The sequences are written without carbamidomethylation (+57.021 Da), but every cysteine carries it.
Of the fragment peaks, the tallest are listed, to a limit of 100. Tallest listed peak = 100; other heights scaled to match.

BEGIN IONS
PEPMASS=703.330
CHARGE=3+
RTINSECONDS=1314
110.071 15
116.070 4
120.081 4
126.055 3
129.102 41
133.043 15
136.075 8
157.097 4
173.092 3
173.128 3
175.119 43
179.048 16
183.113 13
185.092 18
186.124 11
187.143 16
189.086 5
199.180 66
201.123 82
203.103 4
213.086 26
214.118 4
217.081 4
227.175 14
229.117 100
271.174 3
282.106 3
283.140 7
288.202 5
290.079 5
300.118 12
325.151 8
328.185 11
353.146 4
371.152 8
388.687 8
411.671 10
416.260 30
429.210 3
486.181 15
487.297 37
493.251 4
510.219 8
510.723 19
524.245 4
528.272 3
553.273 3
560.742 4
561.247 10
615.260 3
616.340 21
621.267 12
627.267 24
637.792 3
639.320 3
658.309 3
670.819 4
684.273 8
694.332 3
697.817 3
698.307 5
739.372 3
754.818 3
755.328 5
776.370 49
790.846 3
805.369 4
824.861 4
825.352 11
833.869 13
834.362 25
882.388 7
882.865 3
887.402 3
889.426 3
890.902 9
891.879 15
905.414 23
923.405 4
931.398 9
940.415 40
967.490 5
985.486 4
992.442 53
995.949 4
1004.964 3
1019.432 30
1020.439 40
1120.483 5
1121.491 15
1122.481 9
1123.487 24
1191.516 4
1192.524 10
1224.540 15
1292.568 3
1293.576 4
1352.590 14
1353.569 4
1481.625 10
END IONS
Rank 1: VEVNGKEQTMSECEAGALR [near certain]
Mods: only the fixed ones; Molecular formula: C84H142N26O33S2; Calculated monoisotopic mass: 2106.9674 Da; Matched intensity: 48%; Protein match: Complement component C7 (C7, P10643); Neutral mass: 2106.968 Da
Assignments: 229.117 (b2); 201.123 (a2); 992.442 (y9); 776.370 (y7); 175.119 (y1); 487.297 (y5); 416.260 (y4); 1123.487 (y10); 905.414 (y8); 616.340 (y6); 133.043 (C(cam) immonium); 1224.540 (y11); 1352.590 (y12); 833.869 (y15 2+); 186.124 (int GK); 328.185 (b3); 1481.625 (y13); 890.902 (y16 2+); 388.687 (y7 2+); 882.388 (y16-NH3 2+); 288.202 (y2); 189.086 (int SE-CO); 967.490 (b9-H2O); 290.079 (int EC); 995.949 (y18-H2O 2+); 805.369 (y14 2+); 985.486 (b9); 214.118 (int VN); 493.251 (b9 2+); 217.081 (int SE); 429.210 (int NGKE); 887.402 (y8-H2O); 1004.964 (y18 2+); 271.174 (y2-NH3)

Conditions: Sample species: Homo sapiens. Fragmented using HCD.